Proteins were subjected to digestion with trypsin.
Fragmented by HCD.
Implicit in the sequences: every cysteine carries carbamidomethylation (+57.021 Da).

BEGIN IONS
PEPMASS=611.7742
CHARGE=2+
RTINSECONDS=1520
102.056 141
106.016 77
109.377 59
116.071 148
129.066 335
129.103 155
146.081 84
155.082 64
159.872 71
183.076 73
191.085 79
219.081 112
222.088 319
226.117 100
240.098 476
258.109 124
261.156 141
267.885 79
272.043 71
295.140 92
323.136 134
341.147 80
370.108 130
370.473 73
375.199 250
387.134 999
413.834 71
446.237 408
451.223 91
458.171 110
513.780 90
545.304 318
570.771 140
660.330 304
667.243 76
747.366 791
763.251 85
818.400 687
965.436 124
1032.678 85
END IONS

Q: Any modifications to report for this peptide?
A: Yes. What should be reported: oxidation on M3.

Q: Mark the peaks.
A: {"y2": 261.156, "y3": 375.199, "y4": 446.237, "y5": 545.304, "y6": 660.330, "y7": 747.366, "y8": 818.400, "y9": 965.436, "b2": 258.109, "y1-H2O": 129.103, "b2-H2O": 240.098, "b3-CH4SO": 341.147, "b3-H2O": 387.134, "b4-H2O": 458.171, "a1": 102.056, "internal M(ox)A-CO": 191.085, "internal M(ox)A": 219.081}

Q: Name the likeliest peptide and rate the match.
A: EQM(ox)ASDVANNK - high, 99%

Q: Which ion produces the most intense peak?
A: Ion b3-H2O is the peak at m/z 387.134: the first 3 residues (EQM), charge 1+ after loss of water.

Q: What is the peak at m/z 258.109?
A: The signal at m/z 258.109 is annotated b2: the first 2 residues (EQ), charge 1+.